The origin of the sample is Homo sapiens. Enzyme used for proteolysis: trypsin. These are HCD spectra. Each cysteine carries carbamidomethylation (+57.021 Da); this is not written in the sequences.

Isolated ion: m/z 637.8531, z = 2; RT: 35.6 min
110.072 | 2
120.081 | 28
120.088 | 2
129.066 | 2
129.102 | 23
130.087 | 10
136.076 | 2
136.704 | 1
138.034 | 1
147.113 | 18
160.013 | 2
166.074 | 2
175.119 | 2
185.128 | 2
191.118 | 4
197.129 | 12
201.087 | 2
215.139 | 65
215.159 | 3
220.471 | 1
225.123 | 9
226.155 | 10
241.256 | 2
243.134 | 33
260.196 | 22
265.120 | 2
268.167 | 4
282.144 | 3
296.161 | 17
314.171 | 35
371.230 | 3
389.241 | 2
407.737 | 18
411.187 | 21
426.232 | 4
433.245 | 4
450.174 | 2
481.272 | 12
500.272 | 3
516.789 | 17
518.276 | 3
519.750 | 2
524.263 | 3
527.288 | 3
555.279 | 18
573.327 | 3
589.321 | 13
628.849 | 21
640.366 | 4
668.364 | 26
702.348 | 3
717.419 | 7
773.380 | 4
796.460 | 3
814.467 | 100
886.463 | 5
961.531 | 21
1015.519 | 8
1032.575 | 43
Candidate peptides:
1. EIAFPKAEELK: near certain
Modified residues: none
Formula: C59H95N13O18
Theoretical neutral mass: 1273.6918 Da
Precursor error: -0.1 ppm
Intensity explained: 87%
Bond coverage: 10 of 10
Source protein: STAM-binding protein (STAMBP, O95630)
Residues: 97-107
Observed mass: 1273.692 Da
Residues whose order the peaks leave open: none
Fragment annotation: 120.081 F immonium; 129.102 y1-H2O; 130.087 y1-NH3; 147.113 y1; 185.128 int. IA; 201.087 int. AE; 215.139 a2; 225.123 b2-H2O; 226.155 int. PK; 243.134 b2; 260.196 y2; 296.161 b3-H2O; 314.171 b3; 371.230 y3-H2O; 389.241 y3; 407.737 y7++; 426.232 int. PKAE; 481.272 y8++; 500.272 y4-H2O; 516.789 y9++; 518.276 y4; 555.279 int. PKAEE; 573.327 y10++; 589.321 y5; 628.849 precursor-H2O++; 668.364 int. PKAEEL; 717.419 y6; 796.460 y7-H2O; 814.467 y7; 886.463 b8; 961.531 y8; 1015.519 b9; 1032.575 y9